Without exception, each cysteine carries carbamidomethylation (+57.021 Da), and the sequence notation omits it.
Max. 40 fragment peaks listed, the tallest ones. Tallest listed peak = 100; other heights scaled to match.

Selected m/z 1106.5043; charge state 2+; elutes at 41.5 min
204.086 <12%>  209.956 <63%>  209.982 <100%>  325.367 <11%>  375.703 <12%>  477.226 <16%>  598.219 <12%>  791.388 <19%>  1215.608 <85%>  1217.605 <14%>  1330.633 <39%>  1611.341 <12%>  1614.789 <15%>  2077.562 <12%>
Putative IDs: {"GYM[Oxidation]ETGQVDPEVVNSIACAR": "90%"}
Modifications: oxidation on M3; Monoisotopic mass: 2210.9936 Da; Mass error: +0.2 ppm; Backbone bonds with an ion: 5 of 19; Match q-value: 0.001; Protein match: Probable GH family 25 lysozyme 4 (DDB_G0293492, Q54BQ8); Organism: Dictyostelium discoideum; Observed mass: 2210.994 Da
Assigned peaks:
477.226	y4
791.388	y7
1215.608	y11
1330.633	y12
1614.789	y15
598.219	b5

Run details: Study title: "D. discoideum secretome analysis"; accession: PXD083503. This one is from Dictyostelium discoideum. Protease for the digest: trypsin. Instrument = Q Exactive.